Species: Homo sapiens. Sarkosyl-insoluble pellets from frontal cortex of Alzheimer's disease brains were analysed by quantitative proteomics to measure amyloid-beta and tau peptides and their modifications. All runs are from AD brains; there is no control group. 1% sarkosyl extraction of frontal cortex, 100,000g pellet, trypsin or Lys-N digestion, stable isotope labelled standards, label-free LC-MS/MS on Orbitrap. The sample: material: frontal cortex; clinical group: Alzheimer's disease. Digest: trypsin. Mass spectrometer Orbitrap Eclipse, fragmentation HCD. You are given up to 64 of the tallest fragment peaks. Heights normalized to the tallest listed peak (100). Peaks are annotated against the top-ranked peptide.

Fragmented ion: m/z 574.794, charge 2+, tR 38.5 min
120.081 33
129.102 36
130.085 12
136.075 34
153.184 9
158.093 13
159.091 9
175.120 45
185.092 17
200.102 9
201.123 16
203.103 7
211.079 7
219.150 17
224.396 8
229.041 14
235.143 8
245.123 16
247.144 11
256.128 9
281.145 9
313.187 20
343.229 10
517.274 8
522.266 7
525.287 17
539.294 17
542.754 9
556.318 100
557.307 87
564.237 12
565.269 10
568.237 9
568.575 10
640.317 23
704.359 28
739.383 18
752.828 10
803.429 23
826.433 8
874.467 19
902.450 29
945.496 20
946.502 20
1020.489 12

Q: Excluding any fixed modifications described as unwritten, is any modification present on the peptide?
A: Negative.

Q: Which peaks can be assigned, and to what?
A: y1+ +R at 175.120, y4+ +HVN at 525.287, y5+ +D at 640.317, y6+ +V at 739.383, y7+ +Y at 902.450, b2+ +VF at 247.144, y1-NH3+ at 158.093, a2+ at 219.150, imm. F at 120.081, imm. Y at 136.075

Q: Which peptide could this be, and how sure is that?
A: VFYVDHVNR
Match confidence: firm
Likely also present: TTAAVEETIGR, charge 2, m/z 574.30; its peaks: b2+ at 203.103, y6+ at 704.359, y7+ at 803.429, y8+ at 874.467, y9+ at 945.496